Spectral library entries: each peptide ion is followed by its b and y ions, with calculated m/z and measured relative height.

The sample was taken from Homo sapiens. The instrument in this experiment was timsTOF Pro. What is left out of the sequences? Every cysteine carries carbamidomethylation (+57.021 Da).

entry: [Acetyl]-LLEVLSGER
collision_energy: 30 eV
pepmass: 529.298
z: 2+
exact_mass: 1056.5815
|M/Z|rel. int.|ion|
|---|---|---|
|269.186|296|b2|
|361.183|339|y3|
|398.229|438|b3|
|448.215|721|y4|
|497.297|413|b4|
|561.299|968|y5|
|660.367|759|y6|
|789.410|999|y7|
|902.494|506|y8|

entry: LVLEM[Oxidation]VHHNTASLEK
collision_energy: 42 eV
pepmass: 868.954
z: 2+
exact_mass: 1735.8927
|M/Z|rel. int.|ion|
|---|---|---|
|213.160|366|b2|
|276.155|405|y2|
|326.244|522|b3|
|389.239|999|y3|
|455.286|385|b4|
|476.271|920|y4|
|547.309|294|y5|
|602.322|464|b5|
|648.356|685|y6|
|701.390|411|b6|
|762.399|222|y7|
|838.449|620|b7|
|899.458|653|y8|
|975.508|333|b8|
|1036.517|529|y9|
|1089.551|163|b9|
|1135.585|320|y10|
|1190.599|411|b10|
|1261.636|78|b11|
|1282.621|274|y11|
|1348.668|274|b12|
|1411.663|287|y12|
|1461.752|424|b13|
|1524.748|229|y13|

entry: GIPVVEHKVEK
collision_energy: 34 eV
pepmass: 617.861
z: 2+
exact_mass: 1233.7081
|M/Z|rel. int.|ion|
|---|---|---|
|268.166|190|b3|
|276.155|310|y2|
|375.224|172|y3|
|503.319|327|y4|
|595.345|148|b6|
|640.378|389|y5|
|732.404|45|b7|
|769.420|603|y6|
|860.499|141|b8|
|868.489|999|y7|
|967.557|224|y8|
|1064.610|358|y9|
|1088.610|145|b10|

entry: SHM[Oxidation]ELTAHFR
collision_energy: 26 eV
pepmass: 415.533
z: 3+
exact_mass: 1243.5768
|M/Z|rel. int.|ion|
|---|---|---|
|225.098|605|b2|
|230.127|298|y3++|
|265.645|676|y4++|
|316.169|409|y5++|
|322.187|646|y2|
|372.134|328|b3|
|372.711|419|y6++|
|459.246|923|y3|
|501.176|868|b4|
|530.283|999|y4|
|614.260|182|b5|
|631.331|636|y5|
|715.308|55|b6|
|744.415|494|y6|